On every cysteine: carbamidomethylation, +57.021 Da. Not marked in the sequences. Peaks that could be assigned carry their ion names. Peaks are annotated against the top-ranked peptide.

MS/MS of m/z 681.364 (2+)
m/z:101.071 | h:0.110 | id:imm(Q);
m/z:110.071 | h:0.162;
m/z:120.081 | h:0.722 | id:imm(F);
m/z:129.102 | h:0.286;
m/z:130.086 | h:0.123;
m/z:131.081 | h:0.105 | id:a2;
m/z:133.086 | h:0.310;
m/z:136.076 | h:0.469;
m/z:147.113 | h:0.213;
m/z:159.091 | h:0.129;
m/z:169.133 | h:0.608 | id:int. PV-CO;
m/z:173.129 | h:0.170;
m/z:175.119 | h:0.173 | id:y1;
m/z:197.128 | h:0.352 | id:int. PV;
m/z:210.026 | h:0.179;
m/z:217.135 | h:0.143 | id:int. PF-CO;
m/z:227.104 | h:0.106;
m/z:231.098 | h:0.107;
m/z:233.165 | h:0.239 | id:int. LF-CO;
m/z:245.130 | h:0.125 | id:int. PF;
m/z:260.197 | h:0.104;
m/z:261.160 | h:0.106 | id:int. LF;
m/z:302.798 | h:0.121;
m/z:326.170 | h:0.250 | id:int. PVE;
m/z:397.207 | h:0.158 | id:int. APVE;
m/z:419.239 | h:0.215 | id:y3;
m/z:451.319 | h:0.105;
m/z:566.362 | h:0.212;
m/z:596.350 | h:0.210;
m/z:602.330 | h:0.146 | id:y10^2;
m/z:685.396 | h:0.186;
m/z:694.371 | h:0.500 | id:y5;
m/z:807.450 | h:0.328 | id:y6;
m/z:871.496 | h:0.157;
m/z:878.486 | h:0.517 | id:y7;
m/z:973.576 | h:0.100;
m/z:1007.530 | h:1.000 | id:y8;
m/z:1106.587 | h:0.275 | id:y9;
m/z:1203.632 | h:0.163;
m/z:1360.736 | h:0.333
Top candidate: SAPVEALFQPFR (0.99)
Intensity explained: 61%; Bonds covered: 8 of 11; Precursor neutral mass: 1360.713 Da; Order taken from the database: S1-A2, F8-Q9, P10-F11

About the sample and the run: The digestion used trypsin. Note that fragments of known charge are reported as if singly charged.